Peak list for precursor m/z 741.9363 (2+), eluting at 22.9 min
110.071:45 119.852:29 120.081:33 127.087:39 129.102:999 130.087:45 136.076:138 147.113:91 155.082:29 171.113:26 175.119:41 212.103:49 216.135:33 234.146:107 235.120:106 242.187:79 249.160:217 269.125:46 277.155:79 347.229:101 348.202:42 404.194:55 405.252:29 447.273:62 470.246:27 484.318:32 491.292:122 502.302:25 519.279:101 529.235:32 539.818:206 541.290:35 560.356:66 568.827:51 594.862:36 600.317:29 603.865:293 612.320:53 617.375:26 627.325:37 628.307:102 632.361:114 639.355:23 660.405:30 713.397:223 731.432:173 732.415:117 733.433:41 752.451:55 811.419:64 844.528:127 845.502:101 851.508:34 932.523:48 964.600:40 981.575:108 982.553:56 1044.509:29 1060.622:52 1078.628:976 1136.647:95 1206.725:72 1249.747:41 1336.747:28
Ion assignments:
- 110.071: immonium H
- 129.102: y1-H2O
- 130.087: y1-NH3
- 136.076: immonium Y
- 147.113: y1
- 171.113: int. IG
- 216.135: y2-H2O
- 234.146: y2
- 235.120: int. PH
- 242.187: int. LK
- 249.160: a2
- 277.155: b2
- 347.229: y3
- 348.202: int. PHI
- 405.252: b3
- 447.273: int. PHIV
- 491.292: y9++
- 502.302: b4
- 519.279: y5
- 539.818: y10++
- 560.356: int. PHIVI
- 568.827: b10++
- 594.862: y11-H2O++
- 603.865: y11++
- 617.375: int. PHIVIG
- 632.361: y6
- 639.355: b5
- 660.405: y12++
- 731.432: y7
- 733.433: precursor-NH3++
- 752.451: b6
- 851.508: b7
- 964.600: b8
- 981.575: y9
- 1060.622: y10-H2O
- 1078.628: y10
- 1136.647: b10
- 1206.725: y11
- 1249.747: b11
Leading candidate: YLKPHIVIGDLSK
Chance of being right: 0.99
Molecular formula: C70H115N17O18
Bond coverage: 11 of 12
Protein match: Chorismate-pyruvate lyase (MMP0543, Q6LZT0)
Protein positions: 5-17
Taxon: Methanococcus maripaludis
Measured neutral mass: 1481.858 Da
Residues whose order the peaks leave open: G9-D10
Further peaks fit a co-eluting peptide: GPNYPNYAM[Oxidation]NVGHQGEYAGIAQAAHSAR [z=4] - b2 155.082, y1 175.119, b3 269.125, y4 470.246, y6 612.320, y8 811.419

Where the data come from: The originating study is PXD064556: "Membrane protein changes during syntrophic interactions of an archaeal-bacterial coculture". The study's record names Nitratidesulfovibrio vulgaris str. Hildenborough and Methanococcus maripaludis S2. Sample details: treatment: monoculture; material: whole cells; medium: CCMA medium, anaerobic, 37 °C; time: stationary phase. Proteins were cut into peptides with trypsin. Spectra were recorded on Orbitrap Exploris 480 using HCD fragmentation.